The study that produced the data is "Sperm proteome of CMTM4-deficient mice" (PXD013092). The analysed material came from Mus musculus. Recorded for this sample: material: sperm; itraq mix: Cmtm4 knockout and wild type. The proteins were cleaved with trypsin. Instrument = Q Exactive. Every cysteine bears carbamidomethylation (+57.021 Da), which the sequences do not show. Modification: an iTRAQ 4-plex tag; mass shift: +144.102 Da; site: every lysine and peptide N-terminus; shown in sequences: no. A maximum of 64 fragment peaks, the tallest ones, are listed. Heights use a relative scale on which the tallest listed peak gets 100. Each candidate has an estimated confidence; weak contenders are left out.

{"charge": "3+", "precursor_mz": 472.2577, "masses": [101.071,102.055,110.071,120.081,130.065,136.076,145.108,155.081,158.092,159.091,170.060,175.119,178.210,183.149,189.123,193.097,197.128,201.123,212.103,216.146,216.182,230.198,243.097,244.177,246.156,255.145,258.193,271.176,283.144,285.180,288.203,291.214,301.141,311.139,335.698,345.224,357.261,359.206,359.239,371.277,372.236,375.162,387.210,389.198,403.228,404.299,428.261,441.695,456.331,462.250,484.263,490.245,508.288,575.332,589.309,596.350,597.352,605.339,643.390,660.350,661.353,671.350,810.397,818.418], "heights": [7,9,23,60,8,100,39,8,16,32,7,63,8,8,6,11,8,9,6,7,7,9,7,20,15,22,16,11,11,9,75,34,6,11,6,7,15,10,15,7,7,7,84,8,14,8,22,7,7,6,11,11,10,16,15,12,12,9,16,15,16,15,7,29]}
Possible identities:
* AGNPIFYYVAR [99%]
Modified residues: only the fixed ones; Precursor mass error: -1.0 ppm; Share of listed intensity explained: 42%; Bonds covered: 9 of 10; Organism: Mus musculus; Precursor neutral mass: 1413.751 Da
Labelled peaks: 120.081: imm F, 136.076: imm Y, 145.108: whole tag, 158.092: y1-NH3, 175.119: y1, 216.146: b1, 246.156: y2, 345.224: y3, 387.210: b3, 484.263: b4, 508.288: y4, 597.352: b5, 671.350: y5, 818.418: y6